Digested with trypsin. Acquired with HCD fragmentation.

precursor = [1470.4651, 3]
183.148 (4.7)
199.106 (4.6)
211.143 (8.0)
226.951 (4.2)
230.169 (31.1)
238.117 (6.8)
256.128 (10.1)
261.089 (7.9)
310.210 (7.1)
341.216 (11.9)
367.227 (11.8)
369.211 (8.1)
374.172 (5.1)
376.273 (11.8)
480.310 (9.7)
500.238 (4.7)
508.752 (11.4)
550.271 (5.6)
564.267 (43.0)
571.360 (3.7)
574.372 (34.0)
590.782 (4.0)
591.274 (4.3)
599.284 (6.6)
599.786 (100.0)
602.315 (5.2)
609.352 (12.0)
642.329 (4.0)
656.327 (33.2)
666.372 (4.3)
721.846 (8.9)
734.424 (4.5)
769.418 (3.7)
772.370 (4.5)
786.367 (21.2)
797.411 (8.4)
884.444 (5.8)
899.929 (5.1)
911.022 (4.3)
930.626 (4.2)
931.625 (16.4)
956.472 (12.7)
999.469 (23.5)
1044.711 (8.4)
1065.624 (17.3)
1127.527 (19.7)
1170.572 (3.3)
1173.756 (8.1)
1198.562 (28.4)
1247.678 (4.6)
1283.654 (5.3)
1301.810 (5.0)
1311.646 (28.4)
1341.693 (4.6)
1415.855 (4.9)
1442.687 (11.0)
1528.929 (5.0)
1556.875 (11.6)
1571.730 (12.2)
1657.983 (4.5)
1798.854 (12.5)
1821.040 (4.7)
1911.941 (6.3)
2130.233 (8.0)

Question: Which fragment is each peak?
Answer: 376.27 (y1), 574.37 (y3), 931.63 (y4), 1044.71 (y5), 1173.76 (y6), 1301.81 (y7), 1415.86 (y8), 1528.93 (y9), 1657.98 (y10), 1821.04 (y11), 911.02 (y11++), 2130.23 (y14), 1065.62 (y14++), 367.23 (b1), 480.31 (b2), 609.35 (b3), 666.37 (b4), 797.41 (b5), 884.44 (b6), 999.47 (b7), 500.24 (b7++), 1127.53 (b8), 564.27 (b8++), 1198.56 (b9), 599.79 (b9++), 1311.65 (b10), 656.33 (b10++), 1442.69 (b11), 721.85 (b11++), 1571.73 (b12), 786.37 (b12++), 1798.85 (b14), 899.93 (b14++), 1911.94 (b15), 956.47 (b15++), 590.78 (b9-H2O++), 591.27 (b9-NH3++), 769.42 (a5), 1170.57 (a9), 1283.65 (a10), 183.15 (internal-LP-CO), 199.11 (internal-PT), 211.14 (internal-LP), 238.12 (internal-PTG-H2O), 256.13 (internal-PTG), 261.09 (internal-ME), 310.21 (internal-PIV), 341.22 (internal-LNL), 369.21 (internal-LPTG), 374.17 (internal-IME), 602.32 (internal-PIVYE), 230.17 (tag ion)

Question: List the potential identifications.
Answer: [TMT6plex]-HLEGMSDQAIMELNLPTGIPIVYELNQELK[TMT6plex]PTK[TMT6plex] (99%)

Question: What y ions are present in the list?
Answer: y1, y3, y4, y5, y6, y7, y8, y9, y10, y11 and y14.

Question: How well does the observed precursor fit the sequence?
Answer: Against the calculated m/z of 1470.4738, the error is -5.9 ppm.

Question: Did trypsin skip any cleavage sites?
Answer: There are none.

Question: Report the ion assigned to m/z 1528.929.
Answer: That's y9 at m/z 1528.929, in other words the last 9 residues (LNQELKPTK), charge 1+.